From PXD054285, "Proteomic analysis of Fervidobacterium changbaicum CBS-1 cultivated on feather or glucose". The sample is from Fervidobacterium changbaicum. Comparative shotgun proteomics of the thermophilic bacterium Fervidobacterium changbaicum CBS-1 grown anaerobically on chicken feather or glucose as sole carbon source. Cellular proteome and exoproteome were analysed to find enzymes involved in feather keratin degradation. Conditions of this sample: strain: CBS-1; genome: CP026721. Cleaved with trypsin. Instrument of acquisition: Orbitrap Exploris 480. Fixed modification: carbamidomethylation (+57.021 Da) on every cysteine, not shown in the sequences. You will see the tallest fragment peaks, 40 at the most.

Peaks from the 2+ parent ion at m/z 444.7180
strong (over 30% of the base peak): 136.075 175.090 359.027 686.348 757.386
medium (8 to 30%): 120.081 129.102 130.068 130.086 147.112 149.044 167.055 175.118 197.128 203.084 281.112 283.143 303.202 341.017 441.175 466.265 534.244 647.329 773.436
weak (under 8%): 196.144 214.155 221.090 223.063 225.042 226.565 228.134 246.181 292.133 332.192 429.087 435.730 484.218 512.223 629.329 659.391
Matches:
1) MAGYYGVK [confident]
Modified residues: none
Molecular formula: C41H61N9O11S
Monoisotopic mass: 887.4211 Da
Error: +0.4 ppm
Intensity explained: 44%
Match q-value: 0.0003
Source protein: BMP family ABC transporter substrate-binding protein (CBS1_08005, A0ABX5QT34)
Residues: 283-290
Protein's organism: Fervidobacterium changbaicum
Precursor neutral mass: 887.421 Da
Residues whose order the peaks leave open: none
Ion assignments:
m/z 147.112: y1
m/z 246.181: y2
m/z 303.202: y3
m/z 466.265: y4
m/z 629.329: y5
m/z 686.348: y6
m/z 757.386: y7
m/z 203.084: b2
m/z 129.102: y1-H2O
m/z 130.086: y1-NH3
m/z 175.090: a2
m/z 441.175: internal GYYG
m/z 136.075: immonium Y